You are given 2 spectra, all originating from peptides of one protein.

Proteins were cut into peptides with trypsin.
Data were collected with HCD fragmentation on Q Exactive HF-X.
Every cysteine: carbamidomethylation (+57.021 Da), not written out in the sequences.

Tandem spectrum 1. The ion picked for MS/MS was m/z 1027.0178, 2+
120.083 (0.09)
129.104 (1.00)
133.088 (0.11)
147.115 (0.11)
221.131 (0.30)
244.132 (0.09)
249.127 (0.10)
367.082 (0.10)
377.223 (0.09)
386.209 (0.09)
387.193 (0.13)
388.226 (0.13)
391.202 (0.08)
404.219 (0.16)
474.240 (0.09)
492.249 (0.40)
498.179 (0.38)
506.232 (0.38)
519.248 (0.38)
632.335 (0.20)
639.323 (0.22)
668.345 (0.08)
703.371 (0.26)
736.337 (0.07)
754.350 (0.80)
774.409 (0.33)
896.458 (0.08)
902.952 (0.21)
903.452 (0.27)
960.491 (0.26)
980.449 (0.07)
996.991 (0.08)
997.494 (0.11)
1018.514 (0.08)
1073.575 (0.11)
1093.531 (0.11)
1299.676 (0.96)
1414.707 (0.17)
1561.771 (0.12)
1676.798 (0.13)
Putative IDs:
- TFKDFDPELWAAIDQEK (high, 99%)
Ions assigned: 120.083 -> Imm-F, 129.104 -> y1-18, 147.115 -> y1, 221.131 -> a2, 244.132 -> internal KD, 249.127 -> b2, 377.223 -> b3, 386.209 -> y3-18, 387.193 -> y3-17, 391.202 -> internal FKD, 404.219 -> y3, 474.240 -> b4-18, 492.249 -> b4, 506.232 -> internal KDFD, 519.248 -> y4, 632.335 -> y5, 639.323 -> b5, 668.345 -> internal PELWAA, 703.371 -> y6, 736.337 -> b6-18, 754.350 -> b6, 774.409 -> y7, 902.952 -> y15^2+, 903.452 -> y15^2+ 13C, 960.491 -> y8, 980.449 -> b8, 1073.575 -> y9, 1093.531 -> b9, 1299.676 -> y11, 1414.707 -> y12, 1561.771 -> y13, 1676.798 -> y14

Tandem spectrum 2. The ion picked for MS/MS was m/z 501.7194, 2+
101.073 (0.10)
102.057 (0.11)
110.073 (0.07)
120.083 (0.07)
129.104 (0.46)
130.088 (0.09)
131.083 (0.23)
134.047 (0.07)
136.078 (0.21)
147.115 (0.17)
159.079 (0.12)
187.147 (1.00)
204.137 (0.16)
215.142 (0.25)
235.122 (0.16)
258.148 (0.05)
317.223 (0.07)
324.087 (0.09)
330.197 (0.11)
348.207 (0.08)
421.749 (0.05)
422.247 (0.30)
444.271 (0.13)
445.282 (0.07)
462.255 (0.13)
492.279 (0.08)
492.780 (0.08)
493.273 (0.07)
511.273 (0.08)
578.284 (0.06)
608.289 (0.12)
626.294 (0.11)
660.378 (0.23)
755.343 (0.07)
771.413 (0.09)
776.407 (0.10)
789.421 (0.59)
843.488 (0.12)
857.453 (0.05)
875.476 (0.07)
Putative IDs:
- HPLYDEND (high, 99%)
Ions assigned: 102.057 -> Imm-E, 110.073 -> Imm-H, 134.047 -> y1, 136.078 -> Imm-Y, 235.122 -> b2, 330.197 -> b3-18, 348.207 -> b3, 511.273 -> b4, 608.289 -> b5-18, 626.294 -> b5, 755.343 -> b6

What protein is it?
Serine hydroxymethyltransferase (glyA, A0AAW9JP78, Carnobacterium maltaromaticum).

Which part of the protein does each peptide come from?
TFKDFDPELWAAIDQEK (2-18), HPLYDEND (406-413).

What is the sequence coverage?
covered=25; length=413 residues; coverage=6%